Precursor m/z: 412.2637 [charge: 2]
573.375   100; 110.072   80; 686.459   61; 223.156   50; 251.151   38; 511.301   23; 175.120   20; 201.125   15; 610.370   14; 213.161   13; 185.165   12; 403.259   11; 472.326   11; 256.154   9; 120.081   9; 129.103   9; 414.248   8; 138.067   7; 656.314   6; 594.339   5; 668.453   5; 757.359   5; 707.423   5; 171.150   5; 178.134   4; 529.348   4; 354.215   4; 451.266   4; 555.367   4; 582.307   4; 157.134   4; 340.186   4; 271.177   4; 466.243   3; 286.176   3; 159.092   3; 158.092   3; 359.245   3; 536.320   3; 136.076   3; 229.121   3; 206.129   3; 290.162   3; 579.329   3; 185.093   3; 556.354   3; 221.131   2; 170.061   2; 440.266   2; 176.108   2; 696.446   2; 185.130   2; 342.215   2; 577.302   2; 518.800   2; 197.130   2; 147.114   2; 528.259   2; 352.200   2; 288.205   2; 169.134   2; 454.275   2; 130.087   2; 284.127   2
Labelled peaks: {"immonium H": 110.07, "internal LA-CO": 157.13, "y1-NH3": 158.09, "y1": 175.12, "internal LA": 185.13, "a2": 223.16, "b2": 251.15, "y2-NH3": 271.18, "internal TLA": 286.18, "y2": 288.21, "y3-NH3": 342.22, "b3": 352.20, "y3": 359.25, "parent-H2O^2": 403.26, "y4": 472.33, "b5": 536.32, "y5-H2O": 555.37, "y5-NH3": 556.35, "y5": 573.38, "y6-H2O": 668.45, "y6": 686.46}
Candidate: HLTLALR
Confidence: 99%
Close rivals: n/a
PTMs: none | Chemical formula: C37H66N12O9 | Precursor mass error: +6.4 ppm | Matched intensity: 65% | Protein match: diguanylate cyclase (DVU_1805, Q72B33) | Organism: Nitratidesulfovibrio vulgaris

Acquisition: Species listed for the study: Nitratidesulfovibrio vulgaris str. Hildenborough and Methanococcus maripaludis S2. Sample conditions: material: whole cells; medium: CCMA medium, anaerobic, 37 °C; time: stationary phase. Peptides were generated by digestion with trypsin. Instrument: Orbitrap Exploris 480 (fragmentation by HCD).